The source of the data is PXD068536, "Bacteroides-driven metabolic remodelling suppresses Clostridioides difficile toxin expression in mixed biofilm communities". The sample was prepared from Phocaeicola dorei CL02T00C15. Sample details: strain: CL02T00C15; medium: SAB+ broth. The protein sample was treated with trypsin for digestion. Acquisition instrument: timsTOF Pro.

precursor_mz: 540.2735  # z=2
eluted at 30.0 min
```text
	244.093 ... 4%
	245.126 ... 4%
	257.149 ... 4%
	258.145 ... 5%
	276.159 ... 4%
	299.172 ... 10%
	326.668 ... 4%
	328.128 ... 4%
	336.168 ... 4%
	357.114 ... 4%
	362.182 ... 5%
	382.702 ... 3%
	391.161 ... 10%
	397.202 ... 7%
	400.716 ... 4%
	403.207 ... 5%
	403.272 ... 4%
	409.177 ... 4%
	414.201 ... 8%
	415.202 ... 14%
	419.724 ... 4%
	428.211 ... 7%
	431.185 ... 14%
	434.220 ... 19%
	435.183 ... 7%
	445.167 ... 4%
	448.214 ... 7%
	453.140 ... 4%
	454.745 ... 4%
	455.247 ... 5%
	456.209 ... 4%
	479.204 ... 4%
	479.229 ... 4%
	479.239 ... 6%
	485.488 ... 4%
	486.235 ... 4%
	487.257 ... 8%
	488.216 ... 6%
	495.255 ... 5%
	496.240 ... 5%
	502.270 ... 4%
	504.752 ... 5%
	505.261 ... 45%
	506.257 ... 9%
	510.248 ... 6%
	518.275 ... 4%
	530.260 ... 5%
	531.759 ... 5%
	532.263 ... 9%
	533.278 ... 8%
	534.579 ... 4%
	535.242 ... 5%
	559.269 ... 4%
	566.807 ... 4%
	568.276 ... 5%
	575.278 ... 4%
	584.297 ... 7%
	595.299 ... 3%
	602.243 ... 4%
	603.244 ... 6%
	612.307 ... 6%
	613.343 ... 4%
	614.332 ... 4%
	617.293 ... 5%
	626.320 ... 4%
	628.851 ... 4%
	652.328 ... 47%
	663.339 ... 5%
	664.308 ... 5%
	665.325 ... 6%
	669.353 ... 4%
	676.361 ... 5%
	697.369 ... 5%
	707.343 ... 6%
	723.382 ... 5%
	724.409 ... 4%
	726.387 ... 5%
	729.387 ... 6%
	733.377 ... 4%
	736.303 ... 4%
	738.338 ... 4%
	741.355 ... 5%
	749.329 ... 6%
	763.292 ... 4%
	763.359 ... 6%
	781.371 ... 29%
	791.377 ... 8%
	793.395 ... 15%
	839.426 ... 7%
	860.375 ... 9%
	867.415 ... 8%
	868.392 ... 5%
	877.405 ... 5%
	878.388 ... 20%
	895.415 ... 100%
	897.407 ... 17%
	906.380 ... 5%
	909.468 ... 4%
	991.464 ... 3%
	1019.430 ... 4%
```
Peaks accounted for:
y2	276.16
y4	434.22
y5	505.26
y6	652.33
y6²⁺	326.67
y7	781.37
y8	895.42
y8²⁺	448.21
y9²⁺	504.75
b3	299.17
b4	428.21
b5	575.28
y2-H2O	258.15
y5-H2O	487.26
y7-H2O	763.36
y8-H2O	877.41
y8-NH3	878.39
y9-NH3	991.46
y9-NH3²⁺	496.24
precursor-NH3²⁺	531.76
internal NE	244.09
internal NEF	391.16
Top candidate: ALNEFASAEK (confidence 0.99)
Mods: none
Chemical formula: C47H74N12O17
Matched intensity: 45%
Measured neutral mass: 1078.532 Da
Order taken from the database: S7-A8, E9-K10